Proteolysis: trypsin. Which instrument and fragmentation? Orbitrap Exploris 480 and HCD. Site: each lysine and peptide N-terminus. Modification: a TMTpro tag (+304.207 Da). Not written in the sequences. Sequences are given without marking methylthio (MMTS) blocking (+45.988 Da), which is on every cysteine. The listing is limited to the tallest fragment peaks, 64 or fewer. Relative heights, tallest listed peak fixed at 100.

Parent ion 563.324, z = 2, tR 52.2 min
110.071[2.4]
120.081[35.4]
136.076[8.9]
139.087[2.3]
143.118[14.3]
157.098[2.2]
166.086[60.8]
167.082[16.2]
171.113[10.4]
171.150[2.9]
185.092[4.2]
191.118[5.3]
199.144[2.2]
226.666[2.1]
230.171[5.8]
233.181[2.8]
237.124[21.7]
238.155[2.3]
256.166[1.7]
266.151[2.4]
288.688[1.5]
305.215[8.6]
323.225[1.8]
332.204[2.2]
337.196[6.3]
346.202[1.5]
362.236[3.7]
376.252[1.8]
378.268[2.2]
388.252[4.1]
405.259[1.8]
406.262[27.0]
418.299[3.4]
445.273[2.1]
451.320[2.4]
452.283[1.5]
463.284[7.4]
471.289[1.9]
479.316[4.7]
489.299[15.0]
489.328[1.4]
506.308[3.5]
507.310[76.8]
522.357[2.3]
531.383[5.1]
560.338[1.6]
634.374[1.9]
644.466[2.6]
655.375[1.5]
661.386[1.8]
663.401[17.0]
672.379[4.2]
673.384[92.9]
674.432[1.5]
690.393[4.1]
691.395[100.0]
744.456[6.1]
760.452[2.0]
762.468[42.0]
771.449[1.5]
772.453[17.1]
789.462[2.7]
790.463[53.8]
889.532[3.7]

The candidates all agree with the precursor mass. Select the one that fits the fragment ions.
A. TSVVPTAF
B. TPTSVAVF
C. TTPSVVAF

C

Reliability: 99%
What each peak is: 120.081 (imm F); 143.118 (internal-VA-CO); 157.098 (internal-PS-CO); 166.086 (y1); 167.082 (internal-PS-H2O); 171.113 (internal-VA); 171.150 (internal-VV-CO); 185.092 (internal-PS); 199.144 (internal-VV); 237.124 (y2); 305.215 (intact tag); 378.268 (a1); 406.262 (b1); 479.316 (a2); 489.299 (b2-H2O); 507.310 (b2); 663.401 (a4); 673.384 (b4-H2O); 691.395 (b4); 762.468 (a5); 772.453 (b5-H2O); 790.463 (b5); 889.532 (b6)